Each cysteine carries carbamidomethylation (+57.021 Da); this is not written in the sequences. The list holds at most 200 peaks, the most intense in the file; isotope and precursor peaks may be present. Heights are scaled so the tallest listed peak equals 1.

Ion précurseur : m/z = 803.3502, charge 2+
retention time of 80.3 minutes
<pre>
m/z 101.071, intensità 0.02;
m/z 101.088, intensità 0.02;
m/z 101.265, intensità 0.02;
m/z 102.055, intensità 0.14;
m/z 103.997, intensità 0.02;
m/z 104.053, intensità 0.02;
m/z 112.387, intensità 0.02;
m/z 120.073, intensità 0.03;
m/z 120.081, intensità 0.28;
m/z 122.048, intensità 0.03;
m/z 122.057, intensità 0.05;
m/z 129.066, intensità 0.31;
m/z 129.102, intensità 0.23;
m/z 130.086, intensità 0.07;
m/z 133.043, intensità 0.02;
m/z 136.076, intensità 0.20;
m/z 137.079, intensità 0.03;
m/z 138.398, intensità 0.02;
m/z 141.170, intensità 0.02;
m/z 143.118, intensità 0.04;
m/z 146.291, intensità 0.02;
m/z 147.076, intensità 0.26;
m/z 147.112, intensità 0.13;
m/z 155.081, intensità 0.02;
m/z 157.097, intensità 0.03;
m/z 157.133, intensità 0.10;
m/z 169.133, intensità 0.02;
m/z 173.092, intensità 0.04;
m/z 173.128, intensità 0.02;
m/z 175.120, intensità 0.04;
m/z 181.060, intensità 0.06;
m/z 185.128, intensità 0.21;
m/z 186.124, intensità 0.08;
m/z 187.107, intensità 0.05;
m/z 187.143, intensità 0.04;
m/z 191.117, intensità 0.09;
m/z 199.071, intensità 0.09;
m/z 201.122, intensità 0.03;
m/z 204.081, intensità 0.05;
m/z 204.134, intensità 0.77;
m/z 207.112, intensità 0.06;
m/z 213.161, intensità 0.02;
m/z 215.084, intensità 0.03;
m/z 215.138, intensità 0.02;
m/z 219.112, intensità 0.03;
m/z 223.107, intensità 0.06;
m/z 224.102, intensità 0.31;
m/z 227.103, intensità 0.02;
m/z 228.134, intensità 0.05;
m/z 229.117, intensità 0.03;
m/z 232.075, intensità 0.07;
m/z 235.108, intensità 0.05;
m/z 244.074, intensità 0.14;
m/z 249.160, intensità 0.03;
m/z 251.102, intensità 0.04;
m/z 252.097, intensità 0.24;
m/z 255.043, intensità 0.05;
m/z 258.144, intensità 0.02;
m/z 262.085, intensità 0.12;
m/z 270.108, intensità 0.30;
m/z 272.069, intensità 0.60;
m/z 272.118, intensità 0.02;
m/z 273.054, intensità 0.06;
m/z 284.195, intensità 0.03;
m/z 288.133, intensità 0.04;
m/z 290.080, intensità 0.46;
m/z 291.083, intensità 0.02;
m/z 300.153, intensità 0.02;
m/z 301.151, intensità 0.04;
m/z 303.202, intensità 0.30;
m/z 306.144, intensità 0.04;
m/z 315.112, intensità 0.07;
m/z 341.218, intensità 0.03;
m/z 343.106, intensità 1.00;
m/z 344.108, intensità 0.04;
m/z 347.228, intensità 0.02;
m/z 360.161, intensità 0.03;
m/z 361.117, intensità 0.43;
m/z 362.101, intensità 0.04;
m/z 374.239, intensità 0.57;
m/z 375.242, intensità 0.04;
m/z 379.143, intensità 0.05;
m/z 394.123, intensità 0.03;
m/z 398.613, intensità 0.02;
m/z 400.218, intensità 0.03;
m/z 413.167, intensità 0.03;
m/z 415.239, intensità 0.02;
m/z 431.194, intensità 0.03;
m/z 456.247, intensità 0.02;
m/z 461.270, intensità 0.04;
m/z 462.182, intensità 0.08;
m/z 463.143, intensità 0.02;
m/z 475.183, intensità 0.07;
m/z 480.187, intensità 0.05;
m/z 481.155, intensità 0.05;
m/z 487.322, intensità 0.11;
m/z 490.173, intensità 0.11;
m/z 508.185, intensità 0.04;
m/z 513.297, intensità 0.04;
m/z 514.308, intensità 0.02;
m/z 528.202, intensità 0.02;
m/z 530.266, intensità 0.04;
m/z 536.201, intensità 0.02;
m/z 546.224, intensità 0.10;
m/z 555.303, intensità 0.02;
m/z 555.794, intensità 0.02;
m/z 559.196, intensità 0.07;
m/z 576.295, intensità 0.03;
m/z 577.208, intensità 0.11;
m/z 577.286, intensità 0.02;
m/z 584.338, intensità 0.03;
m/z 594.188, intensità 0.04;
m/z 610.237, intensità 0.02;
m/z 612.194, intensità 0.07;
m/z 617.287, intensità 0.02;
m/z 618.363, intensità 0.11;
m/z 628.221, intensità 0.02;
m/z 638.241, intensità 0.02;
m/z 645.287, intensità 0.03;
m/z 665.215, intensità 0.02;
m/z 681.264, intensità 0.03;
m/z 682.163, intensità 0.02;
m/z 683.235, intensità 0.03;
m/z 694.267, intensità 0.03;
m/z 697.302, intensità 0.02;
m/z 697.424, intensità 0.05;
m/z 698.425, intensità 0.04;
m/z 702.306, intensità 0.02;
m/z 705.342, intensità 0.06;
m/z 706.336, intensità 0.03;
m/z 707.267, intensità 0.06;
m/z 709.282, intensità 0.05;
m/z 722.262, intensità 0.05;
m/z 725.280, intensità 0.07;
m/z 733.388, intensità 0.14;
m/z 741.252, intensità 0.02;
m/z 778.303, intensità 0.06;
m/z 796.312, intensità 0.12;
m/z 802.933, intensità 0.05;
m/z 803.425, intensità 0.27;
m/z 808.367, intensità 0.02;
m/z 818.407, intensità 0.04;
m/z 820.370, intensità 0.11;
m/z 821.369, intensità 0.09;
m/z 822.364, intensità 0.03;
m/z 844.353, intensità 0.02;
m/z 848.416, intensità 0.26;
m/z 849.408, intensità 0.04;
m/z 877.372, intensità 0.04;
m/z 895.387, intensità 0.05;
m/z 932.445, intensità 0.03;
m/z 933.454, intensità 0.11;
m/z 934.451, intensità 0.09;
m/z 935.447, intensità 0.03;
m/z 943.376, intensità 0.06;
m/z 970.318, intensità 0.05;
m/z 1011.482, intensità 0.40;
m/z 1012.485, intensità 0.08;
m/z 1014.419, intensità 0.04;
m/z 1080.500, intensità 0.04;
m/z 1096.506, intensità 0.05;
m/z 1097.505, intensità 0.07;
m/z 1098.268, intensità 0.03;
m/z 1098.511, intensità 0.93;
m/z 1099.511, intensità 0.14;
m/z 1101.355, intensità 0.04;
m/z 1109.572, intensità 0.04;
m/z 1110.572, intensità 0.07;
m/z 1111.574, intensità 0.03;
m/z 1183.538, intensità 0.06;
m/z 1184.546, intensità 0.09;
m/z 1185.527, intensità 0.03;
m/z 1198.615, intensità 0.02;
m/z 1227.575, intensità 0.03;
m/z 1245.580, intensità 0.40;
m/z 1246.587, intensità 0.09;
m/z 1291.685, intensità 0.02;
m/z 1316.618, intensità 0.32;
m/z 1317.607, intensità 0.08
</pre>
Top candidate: ECAFSYDDMIAVGK - 0.99
Theoretical neutral mass: 1604.6851 Da; Precursor mass error: +0.5 ppm; Share of listed intensity explained: 63%; Backbone bonds with an ion: 12 of 13; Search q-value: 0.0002; From protein: Porphobilinogen deaminase, chloroplastic (AXG93_3384s1810, A0A176WF11); Position in protein: 372-385; Measured neutral mass: 1604.686 Da; Order not fixed by the main ion series: E1-C2
Fragment ions: [(147.112, "y1"), (204.134, "y2"), (303.202, "y3"), (374.239, "y4"), (487.322, "y5"), (618.363, "y6"), (733.388, "y7"), (848.416, "y8"), (1011.482, "y9"), (1098.511, "y10"), (1245.580, "y11"), (1316.618, "y12"), (290.080, "b2"), (361.117, "b3"), (508.185, "b4"), (129.102, "y1-H2O"), (130.086, "y1-NH3"), (186.124, "y2-H2O"), (187.107, "y2-NH3"), (1080.500, "y10-H2O"), (1227.575, "y11-H2O"), (272.069, "b2-H2O"), (343.106, "b3-H2O"), (490.173, "b4-H2O"), (577.208, "b5-H2O"), (970.318, "b8-H2O"), (1101.355, "b9-H2O"), (102.055, "a1"), (262.085, "a2"), (480.187, "a4"), (157.097, "VG internal"), (157.133, "IA-CO internal"), (185.128, "IA internal"), (191.117, "AF-CO internal"), (204.081, "CA-CO internal"), (207.112, "FS-CO internal"), (219.112, "AF internal"), (223.107, "SY-CO internal"), (228.134, "AVG internal"), (232.075, "CA internal"), (235.108, "FS internal"), (251.102, "SY internal"), (284.195, "IAV internal"), (288.133, "AFS-H2O internal"), (306.144, "AFS internal"), (341.218, "IAVG internal"), (360.161, "DMI internal"), (362.101, "DDM internal"), (379.143, "CAF internal"), (394.123, "YDD internal"), (415.239, "MIAV internal"), (431.194, "DMIA internal"), (475.183, "DDMI internal"), (481.155, "SYDD internal"), (104.053, "imm M"), (120.081, "imm F"), (133.043, "imm C(cam)"), (136.076, "imm Y"), (137.079, "imm Y isotope"), (291.083, "b2 isotope"), (344.108, "b3-H2O isotope"), (375.242, "y4 isotope"), (1012.485, "y9 isotope"), (1099.511, "y10 isotope"), (1246.587, "y11 isotope")]

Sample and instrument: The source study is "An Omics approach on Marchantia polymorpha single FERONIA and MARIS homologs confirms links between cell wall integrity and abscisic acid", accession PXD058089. organism=Marchantia polymorpha. Conditions of this sample: run type: fraction series; material: thallus with rhizoids; pooled conditions: Tak-1, Tak-2, Mpfer-1, Mpmri-1; extract: strong cation exchange fractionation; fraction: SCX fraction 5. The peptides result from digestion with trypsin. Measured on Q Exactive Plus (HCD).